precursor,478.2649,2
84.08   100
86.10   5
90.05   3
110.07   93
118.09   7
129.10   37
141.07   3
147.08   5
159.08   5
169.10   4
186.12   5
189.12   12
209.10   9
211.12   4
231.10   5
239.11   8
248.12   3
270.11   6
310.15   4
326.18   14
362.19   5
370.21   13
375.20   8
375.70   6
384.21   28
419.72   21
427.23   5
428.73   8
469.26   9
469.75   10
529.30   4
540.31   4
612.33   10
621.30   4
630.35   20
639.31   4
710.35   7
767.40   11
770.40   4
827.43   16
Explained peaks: y1 (118.09), y2 (189.12), y3 (326.18), y4 (427.23), y5 (540.31), y7 (770.40), y8 (827.43), b2 (186.12), b5 (529.30), b6 (630.35), b7 (767.40), b7++ (384.21), b8++ (419.72), b2-NH3 (169.10), b6-H2O (612.33), b7-H2O++ (375.20), b7-NH3++ (375.70), precursor-H2O++ (469.26), precursor-NH3++ (469.75), internal GT-H2O (141.07), internal GT (159.08), internal HA (209.10), internal TH-CO (211.12), internal TE (231.10), internal TH (239.11), internal THA (310.15), imm(K-NH3) (84.08), imm(L/I) (86.10), imm(H) (110.07)
Peptide: KGTEITHAV (99%)
Mods: none | Chemical formula: C41H70N12O14 | Monoisotopic mass: 954.5134 Da | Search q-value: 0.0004 | Observed mass: 954.515 Da

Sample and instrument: The specimen is from Homo sapiens. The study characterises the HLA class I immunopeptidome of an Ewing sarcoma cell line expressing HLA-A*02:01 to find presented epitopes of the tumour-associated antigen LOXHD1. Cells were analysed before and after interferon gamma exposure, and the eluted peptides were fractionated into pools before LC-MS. The sample: run type: fraction series; strain: SK-N-MC expressing HLA-A*02:01; material: cells; health: Ewing sarcoma; treatment: interferon gamma; dose: 100 IU/mL; time: 24 h; extract: HLA class I peptides (bb7.2 immunoprecipitation); fraction: 10. Keep in mind that nobody digested this sample with a protease before measuring it. The peptide ions were fragmented by HCD; the mass spectrometer was Orbitrap Fusion.